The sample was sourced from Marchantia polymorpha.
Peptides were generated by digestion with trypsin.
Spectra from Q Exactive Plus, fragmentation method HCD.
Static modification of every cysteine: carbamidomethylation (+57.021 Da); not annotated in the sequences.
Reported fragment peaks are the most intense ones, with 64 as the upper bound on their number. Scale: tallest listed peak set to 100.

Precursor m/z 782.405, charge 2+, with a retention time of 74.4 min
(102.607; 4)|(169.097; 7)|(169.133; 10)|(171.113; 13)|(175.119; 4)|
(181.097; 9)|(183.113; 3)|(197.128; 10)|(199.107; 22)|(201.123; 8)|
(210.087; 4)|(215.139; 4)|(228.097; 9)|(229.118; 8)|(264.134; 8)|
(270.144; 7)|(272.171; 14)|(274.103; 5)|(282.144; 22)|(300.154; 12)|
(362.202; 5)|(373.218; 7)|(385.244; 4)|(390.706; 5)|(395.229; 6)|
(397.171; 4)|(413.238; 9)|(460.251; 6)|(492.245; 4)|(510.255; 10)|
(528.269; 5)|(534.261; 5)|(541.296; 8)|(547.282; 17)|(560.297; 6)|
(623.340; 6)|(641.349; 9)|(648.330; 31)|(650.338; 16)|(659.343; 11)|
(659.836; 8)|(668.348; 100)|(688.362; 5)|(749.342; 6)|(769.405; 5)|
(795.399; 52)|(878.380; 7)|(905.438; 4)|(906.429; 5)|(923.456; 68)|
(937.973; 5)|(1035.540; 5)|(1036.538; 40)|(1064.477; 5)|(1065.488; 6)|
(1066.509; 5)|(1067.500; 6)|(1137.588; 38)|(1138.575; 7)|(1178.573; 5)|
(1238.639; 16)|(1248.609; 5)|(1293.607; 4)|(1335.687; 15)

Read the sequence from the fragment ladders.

The 2+ precursor at m/z 782.405 corresponds to a neutral mass of 1562.795 Da.

y series from the C-terminal end, starting value H2O + H+ (19.018):
y1 175.119: +156.101 = R
y2 272.171: +97.052 = P
y3 373.218: +101.047 = T
y4 460.251: +87.033 = S
y5 547.282: +87.031 = S
y6 648.330: +101.048 = T
y7 795.399: +147.069 = F
y8 923.456: +128.057 = Q
y9 1036.538: +113.082 = L/I
y10 1137.588: +101.050 = T
y11 1238.639: +101.051 = T
y12 1335.687: +97.048 = P
The whole peptide (MH+) lies 228.12 above the last y ion, matching tentatively D + L/I, or E + V, order unknown

In the b series, reading runs from the N-terminus and begins at a proton (1.007):
b2 229.118: +228.111 = tentatively D + L/I, or E + V, or M + P, order unknown
b ion 528.269: +299.151 = tentatively L/I + W, order unknown
b ion 641.349: +113.080 = L/I
b ion 769.405: +128.056 = Q

Partial sequence: (228.111 Da)PTTLQFTSSTPR. L is written for L/I.

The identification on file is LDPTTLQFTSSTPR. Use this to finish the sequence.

The gap of 228.111 is LD, calculated 228.111.
Whole peptide: calculated 1562.794 Da, measured 1562.795.

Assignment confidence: firm
Ion assignments: 171.113: PT-CO internal | 175.119: y(1) | 181.097: PT-H2O internal | 197.128: TL-H2O internal | 199.107: PT internal | 201.123: a(2) | 215.139: TL internal | 229.118: b(2) | 272.171: y(2) | 282.144: PTT-H2O internal | 300.154: PTT internal | 373.218: y(3) | 413.238: PTTL internal | 460.251: y(4) | 510.255: b(5)-H2O | 528.269: b(5) | 541.296: PTTLQ internal | 547.282: y(5) | 560.297: y(10)-H2O 2+ | 623.340: b(6)-H2O | 641.349: b(6) | 648.330: y(6) | 659.343: y(12)-H2O 2+ | 659.836: y(12)-NH3 2+ | 668.348: y(12) 2+ | 688.362: PTTLQF internal | 769.405: b(7) | 795.399: y(7) | 905.438: y(8)-H2O | 906.429: y(8)-NH3 | 923.456: y(8) | 1036.538: y(9) | 1137.588: y(10) | 1238.639: y(11) | 1335.687: y(12)
Likely interfering peptide: DGTPVISSSHAILSVESNADNTK, charge 3, m/z 781.39; its peaks: 274.103: b(3) | 362.202: y(3) | 749.342: y(7) | 878.380: y(8) | 1064.477: y(10)